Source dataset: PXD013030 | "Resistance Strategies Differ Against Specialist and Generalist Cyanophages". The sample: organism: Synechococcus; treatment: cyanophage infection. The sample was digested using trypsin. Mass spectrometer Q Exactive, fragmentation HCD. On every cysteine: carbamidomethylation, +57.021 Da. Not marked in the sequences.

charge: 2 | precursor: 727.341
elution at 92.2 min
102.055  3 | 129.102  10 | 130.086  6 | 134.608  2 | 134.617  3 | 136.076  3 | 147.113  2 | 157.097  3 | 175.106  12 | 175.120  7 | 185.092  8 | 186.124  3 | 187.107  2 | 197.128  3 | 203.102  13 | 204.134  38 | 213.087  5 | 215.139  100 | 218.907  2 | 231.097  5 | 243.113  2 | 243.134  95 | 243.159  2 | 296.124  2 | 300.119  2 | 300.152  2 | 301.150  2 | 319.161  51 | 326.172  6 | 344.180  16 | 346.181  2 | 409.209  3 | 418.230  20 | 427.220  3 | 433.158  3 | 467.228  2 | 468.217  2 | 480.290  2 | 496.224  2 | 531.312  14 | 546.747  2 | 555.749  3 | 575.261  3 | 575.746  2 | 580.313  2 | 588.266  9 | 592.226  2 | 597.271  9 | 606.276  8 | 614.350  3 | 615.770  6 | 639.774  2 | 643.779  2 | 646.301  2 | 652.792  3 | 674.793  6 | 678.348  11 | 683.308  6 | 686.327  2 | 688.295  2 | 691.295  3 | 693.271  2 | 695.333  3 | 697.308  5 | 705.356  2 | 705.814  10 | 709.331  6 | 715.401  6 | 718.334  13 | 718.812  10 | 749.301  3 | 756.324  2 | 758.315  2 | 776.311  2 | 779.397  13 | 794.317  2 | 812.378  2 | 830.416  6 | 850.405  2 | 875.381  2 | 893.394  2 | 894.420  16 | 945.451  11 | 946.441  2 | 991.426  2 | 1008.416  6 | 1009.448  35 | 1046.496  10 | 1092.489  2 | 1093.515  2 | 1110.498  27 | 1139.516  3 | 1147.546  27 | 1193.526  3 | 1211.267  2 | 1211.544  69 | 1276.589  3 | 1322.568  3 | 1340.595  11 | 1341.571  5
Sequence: IETTDDTM[+15.9949]LVN[+0.9840]GK
Estimated confidence: 0.99
Intensity explained: 80%; Cleavages seen: 12 of 12; Measured neutral mass: 1452.667 Da; Stretches of unproven order: none
Annotated peaks: 147.113 = y1; 204.134 = y2; 319.161 = y3; 418.230 = y4; 531.312 = y5; 678.348 = y6; 779.397 = y7; 894.420 = y8; 1009.448 = y9; 1110.498 = y10; 555.749 = y10^2; 1211.544 = y11; 606.276 = y11^2; 1340.595 = y12; 243.134 = b2; 344.180 = b3; 129.102 = y1-H2O; 130.086 = y1-NH3; 186.124 = y2-H2O; 187.107 = y2-NH3; 301.150 = y3-H2O; 614.350 = y6-CH4SO; 715.401 = y7-CH4SO; 945.451 = y9-CH4SO; 496.224 = y9-H2O^2; 1046.496 = y10-CH4SO; 1092.489 = y10-H2O; 546.747 = y10-H2O^2; 1147.546 = y11-CH4SO; 1193.526 = y11-H2O; 597.271 = y11-H2O^2; 1276.589 = y12-CH4SO; 1322.568 = y12-H2O; 326.172 = b3-H2O; 427.220 = b4-H2O; 758.315 = b7-H2O; 215.139 = a2; 718.334 = precursor-H2O^2; 175.106 = int(TT-CO); 185.092 = int(TT-H2O); 203.102 = int(TT); 213.087 = int(ET-H2O); 231.097 = int(ET); 433.158 = int(TTDD); 102.055 = immonium E